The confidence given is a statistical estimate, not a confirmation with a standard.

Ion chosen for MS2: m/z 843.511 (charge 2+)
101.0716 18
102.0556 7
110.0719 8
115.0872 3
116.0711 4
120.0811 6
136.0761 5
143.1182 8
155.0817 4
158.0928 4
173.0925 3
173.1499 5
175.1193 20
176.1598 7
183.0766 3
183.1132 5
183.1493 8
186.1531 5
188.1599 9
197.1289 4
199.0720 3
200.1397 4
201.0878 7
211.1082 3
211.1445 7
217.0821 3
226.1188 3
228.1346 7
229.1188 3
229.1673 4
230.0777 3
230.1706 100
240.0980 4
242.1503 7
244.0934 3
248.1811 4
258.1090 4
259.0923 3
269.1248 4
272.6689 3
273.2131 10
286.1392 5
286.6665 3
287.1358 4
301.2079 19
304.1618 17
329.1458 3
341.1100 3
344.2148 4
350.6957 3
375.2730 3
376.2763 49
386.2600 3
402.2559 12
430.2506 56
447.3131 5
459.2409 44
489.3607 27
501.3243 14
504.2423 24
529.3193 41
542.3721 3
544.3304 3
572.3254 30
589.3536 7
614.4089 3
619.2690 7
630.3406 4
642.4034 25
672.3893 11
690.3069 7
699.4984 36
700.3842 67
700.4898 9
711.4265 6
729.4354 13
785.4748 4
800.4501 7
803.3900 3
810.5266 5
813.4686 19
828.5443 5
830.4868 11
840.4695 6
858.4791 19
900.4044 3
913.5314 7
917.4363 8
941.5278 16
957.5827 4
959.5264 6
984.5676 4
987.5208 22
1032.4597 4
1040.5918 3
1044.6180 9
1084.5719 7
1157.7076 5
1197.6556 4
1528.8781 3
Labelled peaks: {"102.06": "imm E", "230.17": "intact tag", "273.21": "a1", "301.21": "b1", "376.28": "y1", "402.26": "a2", "430.25": "b2", "489.36": "y2", "501.32": "a3", "529.32": "b3", "614.41": "a4", "642.40": "b4", "699.50": "y4", "711.43": "b5-H2O", "729.44": "b5", "810.53": "y5-H2O", "828.54": "y5", "830.49": "a6", "840.47": "b6-H2O", "858.48": "b6", "957.58": "y6", "959.53": "a7", "987.52": "b7", "1044.62": "y7", "1084.57": "b8", "1157.71": "y8", "1197.66": "b9"}
Best candidate: (tmt)-AEVLSEEPILK(tmt)
Match confidence: secure
Modified residues: a TMT 6/10/11-plex tag on the N-terminus and a TMT 6/10/11-plex tag on K11
Formula: C71[13C]8H134N14[15N]2O23
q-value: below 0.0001
Protein: eIF5-mimic protein 2 (Bzw1, Q9CQC6)
Residues: 369-379
Organism: Mus musculus
Precursor neutral mass: 1685.007 Da
Further peaks fit a co-eluting peptide: (tmt)-NDLQLQVQAEQDNLADAEER, 3+, precursor 843.42. Ions: y1 175.12, y2 304.16, b2 459.24, y4 504.24, b3 572.33, y5 619.27, y6 690.31, b4 700.38, y7 803.39, b5 813.47, y8 917.44, b6 941.53, y9 1032.46, b7 1040.59

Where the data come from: The specimen is from Mus musculus. Recorded for this sample: material: skeletal muscle. The sample was digested using trypsin. Analysis was carried out on Q Exactive HF.